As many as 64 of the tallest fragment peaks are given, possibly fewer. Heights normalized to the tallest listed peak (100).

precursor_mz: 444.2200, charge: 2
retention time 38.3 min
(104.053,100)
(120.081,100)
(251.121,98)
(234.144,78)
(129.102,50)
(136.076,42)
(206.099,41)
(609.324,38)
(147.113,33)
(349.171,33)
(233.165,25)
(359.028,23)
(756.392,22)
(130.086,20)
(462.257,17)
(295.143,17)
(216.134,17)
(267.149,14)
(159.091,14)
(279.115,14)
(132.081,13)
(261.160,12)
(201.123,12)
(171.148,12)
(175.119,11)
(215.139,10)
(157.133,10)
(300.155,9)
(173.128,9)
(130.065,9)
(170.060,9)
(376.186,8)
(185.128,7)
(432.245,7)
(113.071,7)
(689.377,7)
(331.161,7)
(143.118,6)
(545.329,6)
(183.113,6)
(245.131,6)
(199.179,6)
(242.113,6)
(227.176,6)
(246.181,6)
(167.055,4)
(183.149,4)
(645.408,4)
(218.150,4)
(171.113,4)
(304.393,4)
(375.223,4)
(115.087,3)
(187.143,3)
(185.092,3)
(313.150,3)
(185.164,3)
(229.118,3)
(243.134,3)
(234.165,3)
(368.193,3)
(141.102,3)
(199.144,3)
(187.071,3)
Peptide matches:
1) MFFLDSK, 99%
Mods: none; Molecular formula: C42H62N8O11S; Theoretical neutral mass: 886.4259 Da; Precursor error: -0.5 ppm; Explained intensity: 67%; Bonds covered: 6 of 6; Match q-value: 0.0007; Neutral mass: 886.425 Da; Order not shown by the fragments: none
Peak annotations: {"104.053": "M immonium", "120.081": "F immonium", "129.102": "y1-H2O", "130.086": "y1-NH3", "147.113": "y1", "201.123": "internal LD-CO", "216.134": "y2-H2O", "229.118": "internal LD", "233.165": "internal FL-CO", "234.144": "y2", "251.121": "a2", "261.160": "internal FL", "267.149": "internal FF-CO", "279.115": "b2", "295.143": "internal FF", "331.161": "y3-H2O", "349.171": "y3", "376.186": "internal FLD", "462.257": "y4", "609.324": "y5", "756.392": "y6"}

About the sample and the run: The sample was taken from Prorocentrum donghaiense. Recorded for this sample: material: cells (field phytoplankton); setting: coastal sea, dinoflagellate bloom area; extract: tryptic peptides, high-pH reversed-phase fraction. The digestion used trypsin. Mass spectrometer: Q Exactive HF. Fragmentation method: HCD.